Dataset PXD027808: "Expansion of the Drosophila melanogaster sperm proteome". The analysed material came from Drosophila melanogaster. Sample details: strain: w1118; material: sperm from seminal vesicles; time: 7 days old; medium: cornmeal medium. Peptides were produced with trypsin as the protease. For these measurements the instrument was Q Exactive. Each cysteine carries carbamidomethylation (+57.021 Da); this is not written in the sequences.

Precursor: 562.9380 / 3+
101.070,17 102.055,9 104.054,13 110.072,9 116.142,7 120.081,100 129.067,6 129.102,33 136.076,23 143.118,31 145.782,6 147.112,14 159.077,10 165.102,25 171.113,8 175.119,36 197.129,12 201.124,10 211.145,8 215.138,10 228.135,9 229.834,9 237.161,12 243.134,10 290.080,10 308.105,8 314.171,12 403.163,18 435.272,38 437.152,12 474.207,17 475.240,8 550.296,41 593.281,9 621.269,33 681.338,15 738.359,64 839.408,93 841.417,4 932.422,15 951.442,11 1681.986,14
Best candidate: FCELAVQTGMDIFR (prob. 99%)
Modifications: only the fixed ones; Formula: C74H115N19O22S2; Monoisotopic mass: 1685.7905 Da; Precursor error: +1.0 ppm; Share of listed intensity explained: 72%; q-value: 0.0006; Order taken from the database: F1-C2, L4-A5, V6-Q7, I12-F13
Assigned peaks:
* 101.070 = imm. Q
* 102.055 = imm. E
* 104.054 = imm. M
* 120.081 = imm. F
* 143.118 = int. AV-CO
* 159.077 = int. TG
* 171.113 = int. AV
* 175.119 = y1+
* 215.138 = int. EL-CO
* 228.135 = int. VQ
* 243.134 = int. EL
* 290.080 = int. CE
* 308.105 = b2+
* 314.171 = int. ELA
* 403.163 = int. CEL
* 435.272 = y3+
* 437.152 = b3+
* 550.296 = y4+
* 621.269 = b5+
* 681.338 = y5+
* 738.359 = y6+
* 839.408 = y7+
* 932.422 = b8-NH3+